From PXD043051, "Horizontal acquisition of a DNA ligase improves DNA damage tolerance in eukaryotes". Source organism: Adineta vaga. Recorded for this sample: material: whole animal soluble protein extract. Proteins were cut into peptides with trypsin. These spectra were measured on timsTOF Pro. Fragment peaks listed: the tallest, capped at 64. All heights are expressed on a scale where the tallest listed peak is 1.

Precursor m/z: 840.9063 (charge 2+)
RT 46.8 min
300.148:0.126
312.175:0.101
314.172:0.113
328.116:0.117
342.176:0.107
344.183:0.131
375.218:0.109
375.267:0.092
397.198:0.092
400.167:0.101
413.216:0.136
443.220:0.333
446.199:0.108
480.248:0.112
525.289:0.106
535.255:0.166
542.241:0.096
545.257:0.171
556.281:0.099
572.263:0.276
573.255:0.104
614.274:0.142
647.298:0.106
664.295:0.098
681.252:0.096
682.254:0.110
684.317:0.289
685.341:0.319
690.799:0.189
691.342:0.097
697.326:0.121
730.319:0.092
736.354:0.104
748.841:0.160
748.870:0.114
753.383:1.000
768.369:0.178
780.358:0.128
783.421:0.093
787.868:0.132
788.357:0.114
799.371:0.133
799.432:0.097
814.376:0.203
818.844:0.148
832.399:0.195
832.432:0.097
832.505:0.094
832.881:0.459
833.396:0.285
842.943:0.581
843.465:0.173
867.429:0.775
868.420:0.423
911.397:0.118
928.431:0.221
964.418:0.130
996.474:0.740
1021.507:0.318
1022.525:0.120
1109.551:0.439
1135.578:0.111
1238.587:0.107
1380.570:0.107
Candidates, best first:
#1 ALEEELENPMNVHR (prob. 0.99)
Formula: C70H113N21O25S
Theoretical neutral mass: 1679.7937 Da
Error: +2.6 ppm
Intensity explained: 45%
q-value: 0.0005
Residues whose order the peaks leave open: A1-L2, P9-M10, N11-V12, H13-R14
Annotated peaks: y2 (312.175) | b3 (314.172) | b4 (443.220) | y4 (525.289) | b5 (572.263) | y11^2+ (684.317) | b6 (685.341) | y6-NH3 (736.354) | y12^2+ (748.841) | y6 (753.383) | b7 (814.376) | p-NH3^2+ (832.399) | y7 (867.429) | b8-NH3 (911.397) | b8 (928.431) | y8 (996.474) | y9 (1109.551) | y10 (1238.587)